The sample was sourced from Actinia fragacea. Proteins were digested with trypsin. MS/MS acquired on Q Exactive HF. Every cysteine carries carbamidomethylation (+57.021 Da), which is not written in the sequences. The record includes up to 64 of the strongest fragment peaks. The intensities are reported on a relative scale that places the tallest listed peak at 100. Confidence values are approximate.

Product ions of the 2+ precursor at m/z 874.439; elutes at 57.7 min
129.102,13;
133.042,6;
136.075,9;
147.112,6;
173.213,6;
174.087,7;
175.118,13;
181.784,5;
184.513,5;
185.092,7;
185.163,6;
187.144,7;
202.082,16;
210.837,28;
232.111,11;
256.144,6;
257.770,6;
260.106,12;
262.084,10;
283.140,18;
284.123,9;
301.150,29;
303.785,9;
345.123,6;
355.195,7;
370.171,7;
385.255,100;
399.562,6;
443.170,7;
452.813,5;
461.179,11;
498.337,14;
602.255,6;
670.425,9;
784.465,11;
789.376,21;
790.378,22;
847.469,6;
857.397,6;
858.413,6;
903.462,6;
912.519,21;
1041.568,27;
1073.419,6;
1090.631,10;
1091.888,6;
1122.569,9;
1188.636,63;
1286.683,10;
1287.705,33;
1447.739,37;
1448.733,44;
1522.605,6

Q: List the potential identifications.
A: NSVCVFEQNTAIPLR
Certainty: fairly confident, 90%

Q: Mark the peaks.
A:
y1 175.118
y3 385.255
y4 498.337
y6 670.425
y7 784.465
y8 912.519
y9 1041.568
y10 1188.636
y11 1287.705
y12 1447.739
b2 202.082
b3 301.150
b4 461.179
b3-18 283.140
b3-17 284.123
b4-18 443.170
a2 174.087
int. VC-28 232.111
int. VC 260.106
imm C(cam) 133.042
y12+i 1448.733

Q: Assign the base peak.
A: m/z 385.255 represents y3, namely the last 3 residues (PLR), charge 1+.

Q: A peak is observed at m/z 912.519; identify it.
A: The peak at m/z 912.519 comes from y8, that is, the last 8 residues (QNTAIPLR), charge 1+.

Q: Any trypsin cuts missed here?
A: It has none.

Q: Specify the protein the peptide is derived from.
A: Amine oxidase (LOC116308551, A0A6P8J5B0, Actinia tenebrosa), residues 464 to 478.